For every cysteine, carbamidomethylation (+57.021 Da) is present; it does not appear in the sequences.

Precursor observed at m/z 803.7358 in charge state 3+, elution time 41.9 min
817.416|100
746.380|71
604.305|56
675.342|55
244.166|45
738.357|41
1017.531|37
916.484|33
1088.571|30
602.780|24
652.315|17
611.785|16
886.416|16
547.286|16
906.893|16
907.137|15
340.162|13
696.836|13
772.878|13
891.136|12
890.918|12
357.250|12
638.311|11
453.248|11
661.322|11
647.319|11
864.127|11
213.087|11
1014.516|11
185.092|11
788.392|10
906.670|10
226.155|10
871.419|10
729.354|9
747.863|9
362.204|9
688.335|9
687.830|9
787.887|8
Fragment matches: 340.162 is b5, 362.204 is y3, 453.248 is b6, 547.286 is y5, 602.780 is b14-H2O^2, 604.305 is y6, 611.785 is b14^2, 652.315 is b15-H2O^2, 661.322 is b15^2, 675.342 is y7, 687.830 is b16-H2O^2, 688.335 is b16-H2O^2+i, 696.836 is b16^2, 729.354 is y8-NH3, 738.357 is b17-H2O^2, 746.380 is y8, 787.887 is b18-H2O^2, 788.392 is b18-H2O^2+i, 817.416 is y9, 916.484 is y10, 1017.531 is y11, 1088.571 is y12
What it could be:
1. GPGGALQGAHM(ox)AGTVATVAAAGGQQSK (fairly high, 90%)
Modifications: oxidation on M11
Theoretical neutral mass: 2408.1867 Da
Mass error: -0.4 ppm
Protein match: Transcriptional repressor Tup1 N-terminal domain-containing protein (Esi_0013_0143, D8LEC5)
Location: 43-69
Protein's organism: Ectocarpus siliculosus

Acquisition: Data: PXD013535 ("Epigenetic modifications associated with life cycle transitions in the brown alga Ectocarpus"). Sample origin: Ectocarpus siliculosus. Experimental condition: strain: Ec32; material: histones from isolated nuclei; extract: acid-extracted histones, SDS-PAGE gel band, protease digest. Enzyme used for proteolysis: trypsin. The fragmentation method was HCD, and the measurements were made on Q Exactive HF-X.